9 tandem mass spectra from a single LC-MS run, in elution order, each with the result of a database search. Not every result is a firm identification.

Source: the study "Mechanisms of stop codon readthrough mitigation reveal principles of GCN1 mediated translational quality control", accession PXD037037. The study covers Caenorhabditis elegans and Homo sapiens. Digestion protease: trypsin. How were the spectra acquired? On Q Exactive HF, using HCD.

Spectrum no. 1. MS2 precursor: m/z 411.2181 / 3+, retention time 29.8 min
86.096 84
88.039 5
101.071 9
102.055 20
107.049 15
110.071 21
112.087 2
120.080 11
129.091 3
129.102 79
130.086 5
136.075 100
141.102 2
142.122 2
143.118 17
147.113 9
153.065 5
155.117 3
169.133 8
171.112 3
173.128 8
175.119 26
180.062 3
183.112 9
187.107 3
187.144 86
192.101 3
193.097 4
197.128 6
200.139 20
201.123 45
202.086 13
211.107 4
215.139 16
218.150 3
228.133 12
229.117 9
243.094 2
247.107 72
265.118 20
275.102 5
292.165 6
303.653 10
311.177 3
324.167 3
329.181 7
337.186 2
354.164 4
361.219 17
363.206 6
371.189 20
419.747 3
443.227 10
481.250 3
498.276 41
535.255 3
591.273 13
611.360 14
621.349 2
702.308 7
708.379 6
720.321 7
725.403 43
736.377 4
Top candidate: EYTINIHK(cm)R
Est. probability: 75%
Not ruled out: none of these - 25%
Interpreted peaks:
immonium Y	136.075
int TI-CO	187.144
immonium L/I	86.096
y5	725.403
y3	498.276
y1	175.119
immonium H	110.071
int IN-CO	200.139
a1	102.055
a2	265.118
y2	361.219
int TI	215.139
y4	611.360
int IN	228.133
int TIN	329.181
y5++	363.206
y5-NH3	708.379
int TI-H2O	197.128
b2-H2O	275.102
y3-NH3	481.250
int HK(cm)	324.167
y6++	419.747
immonium R-NH3	112.087

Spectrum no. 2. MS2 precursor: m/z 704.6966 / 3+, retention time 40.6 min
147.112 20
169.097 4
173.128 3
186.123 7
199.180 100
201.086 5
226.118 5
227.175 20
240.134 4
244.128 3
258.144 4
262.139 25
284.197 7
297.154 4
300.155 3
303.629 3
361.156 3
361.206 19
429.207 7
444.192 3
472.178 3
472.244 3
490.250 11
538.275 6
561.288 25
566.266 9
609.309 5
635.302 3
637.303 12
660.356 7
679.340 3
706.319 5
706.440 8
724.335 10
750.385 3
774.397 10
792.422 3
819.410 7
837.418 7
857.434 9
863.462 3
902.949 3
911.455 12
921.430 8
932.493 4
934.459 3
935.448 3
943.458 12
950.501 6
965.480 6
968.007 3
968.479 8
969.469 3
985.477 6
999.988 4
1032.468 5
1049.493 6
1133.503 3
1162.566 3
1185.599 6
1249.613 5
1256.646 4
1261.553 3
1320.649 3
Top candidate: IIGAK(cam)DHASIQM(ox)NVAEVDK
Est. probability: 55%
Not ruled out: IIGAKDH(cam)ASIQM(ox)NVAEVDK - 15%; none of these - 30%
The peaks do not settle the modification site.
Interpreted peaks (best match):
a2	199.180
y2	262.139
y5	561.288
b2	227.175
y1	147.112
y3	361.206
y17++	943.458
y17-CH4SO++	911.455
y4	490.250
y7	774.397
y8-CH4SO	857.434
y8	921.430
int GAK(cam)D	429.207
b3	284.197
y6	660.356
b9	950.501
y9	1049.493
y11	1249.613
int AE	201.086
y9-NH3	1032.468
y12-CH4SO	1256.646
b9-H2O	932.493
y18++	999.988
b7	792.422
y10	1162.566
b8	863.462
y2-H2O	244.128
y12	1320.649
int M(ox)NV	361.156
int VAE	300.155
y4-H2O	472.244
y17-H2O++	934.459

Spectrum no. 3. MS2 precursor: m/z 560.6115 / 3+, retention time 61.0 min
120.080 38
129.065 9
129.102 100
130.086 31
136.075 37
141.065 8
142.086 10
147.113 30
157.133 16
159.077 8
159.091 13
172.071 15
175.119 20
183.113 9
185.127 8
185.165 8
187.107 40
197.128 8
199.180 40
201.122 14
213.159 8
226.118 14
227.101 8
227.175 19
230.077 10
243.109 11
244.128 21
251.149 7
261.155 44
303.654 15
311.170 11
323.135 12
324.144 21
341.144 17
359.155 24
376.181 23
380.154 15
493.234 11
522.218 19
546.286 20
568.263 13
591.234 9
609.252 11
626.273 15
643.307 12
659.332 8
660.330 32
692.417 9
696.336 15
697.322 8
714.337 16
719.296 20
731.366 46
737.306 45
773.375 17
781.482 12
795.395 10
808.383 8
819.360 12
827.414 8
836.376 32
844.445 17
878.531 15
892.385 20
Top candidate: DGK(cm)YSQVLANGLDNK
Est. probability: 70%
Not ruled out: none of these - 30%
Interpreted peaks:
y1-H2O	129.102
y7	731.366
b6	737.306
y2	261.155
immonium Y	136.075
y6	660.330
b7	836.376
y1-NH3	130.086
y1	147.113
b3	359.155
y3	376.181
y2-NH3	244.128
b6-H2O	719.296
y5	546.286
b4	522.218
b3-H2O	341.144
y8	844.445
y7-NH3	714.337
int LA-CO	157.133
int NG	172.071
y6-NH3	643.307
int ANG	243.109
b5	609.252
int DN	230.077
b5-H2O	591.234
int LA	185.127
int VL	213.159
a7	808.383
int VL-CO	185.165

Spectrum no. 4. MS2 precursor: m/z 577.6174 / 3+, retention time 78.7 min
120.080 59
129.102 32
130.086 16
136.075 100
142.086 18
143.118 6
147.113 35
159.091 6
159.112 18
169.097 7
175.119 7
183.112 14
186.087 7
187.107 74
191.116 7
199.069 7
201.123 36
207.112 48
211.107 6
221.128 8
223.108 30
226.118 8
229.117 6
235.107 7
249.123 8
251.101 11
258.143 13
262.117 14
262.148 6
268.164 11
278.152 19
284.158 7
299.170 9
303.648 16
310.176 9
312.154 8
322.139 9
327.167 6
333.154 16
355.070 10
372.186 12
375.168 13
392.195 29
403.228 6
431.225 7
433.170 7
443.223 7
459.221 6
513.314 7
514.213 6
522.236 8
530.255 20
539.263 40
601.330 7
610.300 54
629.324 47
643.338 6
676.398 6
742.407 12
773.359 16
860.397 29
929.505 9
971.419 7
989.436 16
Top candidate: VSAK(cm)NALESYAFNMK
Est. probability: 70%
Not ruled out: none of these - 30%
Interpreted peaks:
immonium Y	136.075
b2	187.107
immonium F	120.080
y5	610.300
int YA-CO	207.112
b6	629.324
y4	539.263
y1	147.113
y1-H2O	129.102
int SY-CO	223.108
y3	392.195
y7	860.397
y2	278.152
a2	159.112
int AFN	333.154
y1-NH3	130.086
y6	773.359
y8	989.436
int FN	262.117
y3-NH3	375.168
b3	258.143
b7	742.407
int AK(cm)N	372.186
int SY	251.101
int NAL	299.170
int SYA	322.139
y4-NH3	522.236
y8-H2O	971.419
int AK(cm)NA	443.223
b2-H2O	169.097
a6	601.330
int YA	235.107
int NA	186.087
int SAK(cm)N	459.221

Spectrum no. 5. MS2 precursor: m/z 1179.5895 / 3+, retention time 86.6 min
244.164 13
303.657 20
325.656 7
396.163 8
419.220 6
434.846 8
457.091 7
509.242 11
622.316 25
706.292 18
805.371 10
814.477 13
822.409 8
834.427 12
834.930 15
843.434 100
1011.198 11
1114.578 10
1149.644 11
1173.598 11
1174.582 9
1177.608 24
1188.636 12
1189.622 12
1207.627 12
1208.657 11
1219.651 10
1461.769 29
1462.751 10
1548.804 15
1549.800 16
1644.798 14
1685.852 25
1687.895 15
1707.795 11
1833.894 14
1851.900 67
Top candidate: FTQSM(ox)KLDGELGGQTLEHSTVLGLPAGAEERAR, carrying a sodium ion in place of a proton (+21.982 Da) at an undetermined site
Est. probability: 40%
Not ruled out: none of these - 60%
Interpreted peaks:
y16++	843.434
b17	1851.900
y14	1461.769
y12-H2O++	622.316
y16	1685.852
y15 isotope	1549.800
y15	1548.804
y16-NH3++	834.930
y31++	1644.798
b17-H2O	1833.894
b7-H2O	834.427
prec-H2O+++	1173.598
b15++	805.371

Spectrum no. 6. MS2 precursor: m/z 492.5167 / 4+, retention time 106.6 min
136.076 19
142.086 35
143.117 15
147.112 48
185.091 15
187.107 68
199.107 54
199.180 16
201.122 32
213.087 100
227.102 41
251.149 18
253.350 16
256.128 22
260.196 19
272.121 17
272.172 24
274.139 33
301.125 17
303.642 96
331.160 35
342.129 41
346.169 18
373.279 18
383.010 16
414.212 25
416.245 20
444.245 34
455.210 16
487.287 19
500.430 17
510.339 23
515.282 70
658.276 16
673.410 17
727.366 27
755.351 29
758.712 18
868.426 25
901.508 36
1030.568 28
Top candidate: SK(cm)GLAPDLPEDLYHLIK
Est. probability: 75%
Not ruled out: none of these - 25%
Interpreted peaks:
b5	515.282
y1	147.112
int PED	342.129
y7	901.508
b3	331.160
b4	444.245
b2	274.139
b7	727.366
int LYH	414.212
y4	510.339
b2-H2O	256.128
y2	260.196
immonium Y	136.076
a5	487.287
y3	373.279
y5	673.410
int DLPE	455.210

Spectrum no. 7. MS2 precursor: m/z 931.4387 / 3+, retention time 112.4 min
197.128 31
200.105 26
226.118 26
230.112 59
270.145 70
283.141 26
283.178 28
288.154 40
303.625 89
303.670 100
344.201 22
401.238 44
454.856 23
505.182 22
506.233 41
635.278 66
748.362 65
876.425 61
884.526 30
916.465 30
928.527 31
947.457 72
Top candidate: none found

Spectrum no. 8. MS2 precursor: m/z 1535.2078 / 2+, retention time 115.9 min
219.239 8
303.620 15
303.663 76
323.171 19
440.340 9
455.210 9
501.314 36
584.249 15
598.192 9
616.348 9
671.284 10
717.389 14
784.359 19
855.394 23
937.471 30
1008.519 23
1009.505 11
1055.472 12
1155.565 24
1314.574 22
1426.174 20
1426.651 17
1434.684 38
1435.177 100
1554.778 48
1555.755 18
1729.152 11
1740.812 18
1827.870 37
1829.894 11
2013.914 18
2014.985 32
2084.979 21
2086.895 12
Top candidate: AEPPQC(cam)TSLAWSADGQTLFAGYTDNLVR picked at isotope +1
Est. probability: 70%
Not ruled out: AEPPQ(deam)C(cam)TSLAWSADGQTLFAGYTDNLVR - 15%; none of these - 15%
Interpreted peaks (best match):
y26++ isotope	1435.177
y14	1554.778
y26++	1434.684
y17	1827.870
y4	501.314
y8	937.471
y10	1155.565
y9	1008.519
y19	2084.979
y26-NH3++	1426.174
int PPQ	323.171
int PPQC(cam)T	584.249
y6	717.389
b10	1055.472
int PPQC(cam)TS	671.284
y5	616.348

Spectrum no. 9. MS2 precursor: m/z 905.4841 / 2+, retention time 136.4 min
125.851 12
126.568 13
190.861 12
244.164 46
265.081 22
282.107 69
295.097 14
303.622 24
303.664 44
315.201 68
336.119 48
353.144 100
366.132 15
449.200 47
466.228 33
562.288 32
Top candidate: N(-nh3)SPAILFIDEIDAIAPK
Est. probability: 40%
Not ruled out: none of these - 60%
Interpreted peaks:
b4	353.144
b3	282.107
y3	315.201
b4-NH3	336.119
b5-NH3	449.200
y2	244.164
b5	466.228
b6-NH3	562.288
b3-NH3	265.081